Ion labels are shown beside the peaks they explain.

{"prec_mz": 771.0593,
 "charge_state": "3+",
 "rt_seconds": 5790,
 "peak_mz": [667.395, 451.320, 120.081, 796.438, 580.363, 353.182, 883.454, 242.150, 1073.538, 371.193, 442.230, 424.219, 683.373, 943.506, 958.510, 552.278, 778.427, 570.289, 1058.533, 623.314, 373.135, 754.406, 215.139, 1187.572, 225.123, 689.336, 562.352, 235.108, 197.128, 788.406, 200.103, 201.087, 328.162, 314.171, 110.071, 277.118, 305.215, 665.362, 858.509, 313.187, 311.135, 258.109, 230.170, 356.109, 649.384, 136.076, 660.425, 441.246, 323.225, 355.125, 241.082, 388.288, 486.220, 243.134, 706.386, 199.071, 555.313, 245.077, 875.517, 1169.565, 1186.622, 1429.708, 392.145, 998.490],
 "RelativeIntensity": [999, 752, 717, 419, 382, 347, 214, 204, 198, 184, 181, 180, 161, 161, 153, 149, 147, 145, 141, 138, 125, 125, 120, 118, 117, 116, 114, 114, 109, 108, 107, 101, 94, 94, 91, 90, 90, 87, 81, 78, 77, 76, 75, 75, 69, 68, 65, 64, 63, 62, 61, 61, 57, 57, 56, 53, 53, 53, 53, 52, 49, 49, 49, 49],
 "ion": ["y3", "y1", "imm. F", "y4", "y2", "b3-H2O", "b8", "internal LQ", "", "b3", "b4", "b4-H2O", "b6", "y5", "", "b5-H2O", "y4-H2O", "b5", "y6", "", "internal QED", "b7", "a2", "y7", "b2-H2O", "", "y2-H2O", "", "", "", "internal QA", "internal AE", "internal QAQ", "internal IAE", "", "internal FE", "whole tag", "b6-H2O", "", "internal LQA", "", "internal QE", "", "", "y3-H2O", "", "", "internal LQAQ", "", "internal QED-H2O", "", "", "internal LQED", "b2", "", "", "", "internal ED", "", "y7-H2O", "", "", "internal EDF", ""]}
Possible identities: {"ELQAQIAELQEDFESEK[TMTpro]": "99%"}
PTMs: a TMTpro tag on K17 | Calculated mass: 2310.1552 Da | Error: +0.4 ppm | Share of listed intensity explained: 79% | Residues whose order the peaks leave open: E1-L2, L9-Q10

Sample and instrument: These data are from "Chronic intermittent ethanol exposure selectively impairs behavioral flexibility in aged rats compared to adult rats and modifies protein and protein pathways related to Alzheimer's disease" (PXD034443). The sample was taken from Rattus norvegicus. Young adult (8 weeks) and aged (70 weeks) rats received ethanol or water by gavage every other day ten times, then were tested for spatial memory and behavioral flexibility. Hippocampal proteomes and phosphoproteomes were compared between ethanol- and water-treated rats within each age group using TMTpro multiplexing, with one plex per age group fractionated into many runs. Conditions of this sample: material: hippocampus; time: young adult (8 weeks old at start); tmt mix: ethanol gavage and water gavage rats; fraction: 4. Protein digestion was performed with trypsin. Spectra from Q Exactive HF.